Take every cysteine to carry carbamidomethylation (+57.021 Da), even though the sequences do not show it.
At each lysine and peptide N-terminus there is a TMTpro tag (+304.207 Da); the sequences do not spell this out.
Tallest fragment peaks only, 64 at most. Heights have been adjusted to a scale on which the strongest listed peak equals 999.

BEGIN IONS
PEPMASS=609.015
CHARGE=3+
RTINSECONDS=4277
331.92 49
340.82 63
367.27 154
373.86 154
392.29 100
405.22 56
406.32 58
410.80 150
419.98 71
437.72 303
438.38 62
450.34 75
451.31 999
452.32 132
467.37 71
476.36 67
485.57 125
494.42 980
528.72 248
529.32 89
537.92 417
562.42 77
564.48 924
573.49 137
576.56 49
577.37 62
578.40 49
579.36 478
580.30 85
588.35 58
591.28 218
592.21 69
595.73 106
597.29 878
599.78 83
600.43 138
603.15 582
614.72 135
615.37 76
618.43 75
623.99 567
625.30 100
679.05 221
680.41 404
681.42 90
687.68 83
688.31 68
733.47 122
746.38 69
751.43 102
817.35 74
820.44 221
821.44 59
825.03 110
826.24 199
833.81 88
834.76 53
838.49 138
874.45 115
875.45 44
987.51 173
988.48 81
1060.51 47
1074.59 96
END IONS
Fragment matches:
451.31: y1 +K
579.36: y2 +Q
680.41: y3 +T
340.82: y3(2+)
751.43: y4 +A
838.49: y5 +S
419.98: y5(2+)
476.36: y6(2+) +L
392.29: b1 +S
618.43: b3 +PE
746.38: b4 +Q
373.86: b4(2+)
874.45: b5 +Q
437.72: b5(2+)
987.51: b6 +L
494.42: b6(2+)
1074.59: b7 +S
537.92: b7(2+)
573.49: b8(2+) +A
623.99: b9(2+) +T
562.42: y2-NH3
733.47: y4-H2O
820.44: y5-H2O
410.80: y5-H2O(2+)
467.37: y6-H2O(2+)
528.72: b7-H2O(2+)
564.48: b8-H2O(2+)
679.05: b10-H2O(2+)
603.15: p-H2O(3+)
452.32: y1+i
580.30: y2+i
681.42: y3+i
875.45: b5+i
988.48: b6+i
Possible peptides: {"SPEQQLSATQK": "near certain"}
Mods: only the fixed ones
Molecular formula: C66[13C]14H135N17[15N]4O26
Monoisotopic mass: 1824.0238 Da
Matched intensity: 71%
Cleavages seen: 9 of 10
Source protein: Importin subunit alpha-5 (KPNA1, P52294)
Protein positions: 95-105
Species: Homo sapiens

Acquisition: In terms of species, the sample is from Homo sapiens. Proteolysis was carried out with trypsin. Acquisition details: instrument Q Exactive HF, fragmentation CID. Fragment masses are of low resolution, good to about 0.5 m/z.